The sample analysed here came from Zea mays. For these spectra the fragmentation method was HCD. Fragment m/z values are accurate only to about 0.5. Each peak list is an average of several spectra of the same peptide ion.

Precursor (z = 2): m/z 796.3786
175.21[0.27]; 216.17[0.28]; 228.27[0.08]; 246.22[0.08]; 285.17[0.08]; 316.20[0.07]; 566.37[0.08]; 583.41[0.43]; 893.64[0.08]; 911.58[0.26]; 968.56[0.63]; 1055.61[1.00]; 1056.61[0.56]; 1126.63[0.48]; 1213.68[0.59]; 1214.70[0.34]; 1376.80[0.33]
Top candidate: QSYSASGSQIFNFR 99%
Mods: none
Elemental formula: C70H102N20O23
Monoisotopic mass: 1590.7427 Da
Bonds covered: 8 of 13
Residues the ladder does not order: Q1-S2, S8-I10, F11-F13
Matched peaks:
y1: 175.21
b2: 216.17
y4-17: 566.37
y4: 583.41
y7-18: 893.64
y7: 911.58
y8: 968.56
y9: 1055.61
y9 M+1: 1056.61
y10: 1126.63
y11: 1213.68
y11 M+1: 1214.70
y12: 1376.80